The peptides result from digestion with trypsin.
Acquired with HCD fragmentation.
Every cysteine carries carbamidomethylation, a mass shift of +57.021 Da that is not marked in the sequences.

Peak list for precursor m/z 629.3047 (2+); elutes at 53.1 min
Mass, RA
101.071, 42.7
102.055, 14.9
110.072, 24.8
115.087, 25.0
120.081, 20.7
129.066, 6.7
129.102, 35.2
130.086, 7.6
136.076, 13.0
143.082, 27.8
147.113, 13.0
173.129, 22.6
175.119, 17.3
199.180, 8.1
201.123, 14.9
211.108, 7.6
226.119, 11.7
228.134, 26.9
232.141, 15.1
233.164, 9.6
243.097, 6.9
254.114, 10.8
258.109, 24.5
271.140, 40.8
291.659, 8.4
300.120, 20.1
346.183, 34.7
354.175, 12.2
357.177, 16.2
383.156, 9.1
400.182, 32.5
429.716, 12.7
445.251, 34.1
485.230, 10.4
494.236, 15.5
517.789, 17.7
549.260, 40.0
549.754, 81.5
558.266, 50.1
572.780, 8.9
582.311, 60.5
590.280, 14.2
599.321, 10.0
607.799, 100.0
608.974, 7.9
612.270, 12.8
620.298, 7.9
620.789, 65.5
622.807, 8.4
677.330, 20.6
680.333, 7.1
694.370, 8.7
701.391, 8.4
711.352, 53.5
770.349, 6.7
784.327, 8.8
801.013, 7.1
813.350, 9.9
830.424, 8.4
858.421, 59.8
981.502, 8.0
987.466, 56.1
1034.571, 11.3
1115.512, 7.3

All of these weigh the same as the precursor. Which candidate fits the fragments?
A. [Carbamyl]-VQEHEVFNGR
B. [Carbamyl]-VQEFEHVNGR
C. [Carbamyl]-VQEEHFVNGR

Choose B, [Carbamyl]-VQEFEHVNGR. Matched b and y ions by option: 12 for A, 16 for B and 14 for C.

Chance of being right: 99%
Assigned peaks:
101.071,Imm-Q
102.055,Imm-E
110.072,Imm-H
115.087,a1
120.081,Imm-F
143.082,b1
175.119,y1
232.141,y2
254.114,b2-NH3
258.109,QE internal
271.140,b2
291.659,y5++
346.183,y3
383.156,b3-NH3
400.182,b3
429.716,y7++
445.251,y4
485.230,y8-H2O++
494.236,y8++
549.260,y9-H2O++
549.754,y9-NH3++
558.266,y9++
582.311,y5
620.298,parent-H2O++
620.789,parent-NH3++
711.352,y6
813.350,b6
858.421,y7
987.466,y8